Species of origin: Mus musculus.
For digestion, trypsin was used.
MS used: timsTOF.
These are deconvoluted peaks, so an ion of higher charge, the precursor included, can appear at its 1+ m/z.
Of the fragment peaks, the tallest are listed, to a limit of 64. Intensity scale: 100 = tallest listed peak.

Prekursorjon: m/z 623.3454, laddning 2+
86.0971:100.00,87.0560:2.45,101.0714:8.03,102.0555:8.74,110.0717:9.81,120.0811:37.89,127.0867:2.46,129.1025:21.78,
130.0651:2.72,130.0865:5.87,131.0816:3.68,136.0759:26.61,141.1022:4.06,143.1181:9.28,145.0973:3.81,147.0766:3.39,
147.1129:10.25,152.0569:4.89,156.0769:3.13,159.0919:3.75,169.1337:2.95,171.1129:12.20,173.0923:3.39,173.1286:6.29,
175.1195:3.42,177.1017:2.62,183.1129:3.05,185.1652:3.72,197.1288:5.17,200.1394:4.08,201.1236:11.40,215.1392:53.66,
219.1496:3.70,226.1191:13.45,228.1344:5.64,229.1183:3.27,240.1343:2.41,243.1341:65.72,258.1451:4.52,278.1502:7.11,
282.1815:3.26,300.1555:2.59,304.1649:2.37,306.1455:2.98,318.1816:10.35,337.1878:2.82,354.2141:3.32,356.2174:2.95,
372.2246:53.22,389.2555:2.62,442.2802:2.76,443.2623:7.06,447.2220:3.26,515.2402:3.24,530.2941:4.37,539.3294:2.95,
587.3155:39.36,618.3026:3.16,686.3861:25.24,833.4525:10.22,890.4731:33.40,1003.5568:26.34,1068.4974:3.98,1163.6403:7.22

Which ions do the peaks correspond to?
* 147.1129 = y(1)+ +K
* 372.2246 = y(3)+ +PQ
* 443.2623 = y(4)+ +A
* 530.2941 = y(5)+ +S
* 587.3155 = y(6)+ +G
* 686.3861 = y(7)+ +V
* 833.4525 = y(8)+ +F
* 890.4731 = y(9)+ +G
* 1003.5568 = y(10)+ +L
* 243.1341 = b(2)+ +LE
* 356.2174 = b(3)+ +L
* 129.1025 = y(1)-H2O+
* 130.0865 = y(1)-NH3+
* 258.1451 = y(2)-NH3+
* 354.2141 = y(3)-H2O+
* 215.1392 = a(2)+
* 143.1181 = int. LG-CO
* 171.1129 = int. LG
* 226.1191 = int. PQ
* 300.1555 = int. ELG
* 304.1649 = int. GFV
* 318.1816 = int. LGF
* 447.2220 = int. ELGF
* 86.0971 = imm. L/I
* 101.0714 = imm. Q
* 102.0555 = imm. E
* 120.0811 = imm. F

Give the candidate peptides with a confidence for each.
1. LELGFVGSAPQK | very high, 99%

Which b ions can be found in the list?
b2 and b3.